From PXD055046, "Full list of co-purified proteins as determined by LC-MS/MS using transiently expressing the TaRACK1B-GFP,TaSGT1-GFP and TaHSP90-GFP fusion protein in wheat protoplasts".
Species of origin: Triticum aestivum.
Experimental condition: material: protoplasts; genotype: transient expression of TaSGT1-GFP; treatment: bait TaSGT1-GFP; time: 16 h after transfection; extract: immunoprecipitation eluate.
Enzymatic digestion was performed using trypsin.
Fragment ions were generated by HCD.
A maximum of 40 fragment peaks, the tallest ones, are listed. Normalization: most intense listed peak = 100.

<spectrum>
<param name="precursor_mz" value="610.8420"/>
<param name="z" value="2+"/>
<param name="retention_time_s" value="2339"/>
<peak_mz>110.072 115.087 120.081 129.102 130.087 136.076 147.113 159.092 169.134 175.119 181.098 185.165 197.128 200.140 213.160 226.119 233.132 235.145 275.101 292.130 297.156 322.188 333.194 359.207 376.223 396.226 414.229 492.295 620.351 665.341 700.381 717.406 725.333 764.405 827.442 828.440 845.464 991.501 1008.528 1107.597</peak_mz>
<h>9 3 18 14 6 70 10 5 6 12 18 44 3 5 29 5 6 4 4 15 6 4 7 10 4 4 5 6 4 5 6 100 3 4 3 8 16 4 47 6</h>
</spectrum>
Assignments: 175.12 (y1) | 322.19 (y2) | 492.30 (y4) | 620.35 (y5) | 717.41 (y6) | 359.21 (y6^2) | 845.46 (y7) | 1008.53 (y8) | 1107.60 (y9) | 213.16 (b2) | 376.22 (b3) | 700.38 (y6-NH3) | 828.44 (y7-NH3) | 991.50 (y8-NH3) | 185.17 (a2) | 226.12 (internal QP) | 292.13 (internal YQ) | 297.16 (internal PQA) | 396.23 (internal PQAV) | 120.08 (Imm-F) | 136.08 (Imm-Y)
Putative peptide: IVYQPQAVFR
ID confidence: confident
Alternative assignments: -
Chemical formula: C58H89N15O14
Monoisotopic mass: 1219.6713 Da
Neutral mass: 1219.669 Da
Stretches of unproven order: A7-V8